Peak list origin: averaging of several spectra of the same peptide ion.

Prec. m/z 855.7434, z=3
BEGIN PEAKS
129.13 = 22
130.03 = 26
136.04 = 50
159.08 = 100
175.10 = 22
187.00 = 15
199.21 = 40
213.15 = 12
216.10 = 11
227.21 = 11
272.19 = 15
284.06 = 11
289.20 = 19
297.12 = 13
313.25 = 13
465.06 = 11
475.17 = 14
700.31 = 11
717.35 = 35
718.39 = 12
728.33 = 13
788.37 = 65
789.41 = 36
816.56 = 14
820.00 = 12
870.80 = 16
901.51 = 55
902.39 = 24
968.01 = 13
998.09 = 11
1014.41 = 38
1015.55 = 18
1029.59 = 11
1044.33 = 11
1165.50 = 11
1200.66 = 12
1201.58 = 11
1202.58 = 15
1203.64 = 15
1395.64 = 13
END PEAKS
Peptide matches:
1. LIGWGTSDAGEDYWLLANQWNR (confidence 99%)
Modifications: none | Chemical formula: C117H165N31O35 | Monoisotopic mass: 2564.2084 Da | Explained intensity: 69%
Marked peaks: y1 = 175.10 | y2 = 289.20 | y3 = 475.17 | y5 = 717.35 | y6 = 788.37 | y7 = 901.51 | y8 = 1014.41 | y9 = 1200.66 | b2 = 227.21 | b3 = 284.06 | b12 = 1202.58 | y2-NH3 = 272.19 | y5-NH3 = 700.31 | a2 = 199.21 | Y immonium = 136.04 | W immonium = 159.08 | y5 iso1 = 718.39 | y6 iso1 = 789.41 | y7 iso1 = 902.39 | y8 iso1 = 1015.55

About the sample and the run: The sample under study is from Zea mays. For these spectra the fragmentation method was HCD. MS2 resolution: low (0.5 m/z tolerance).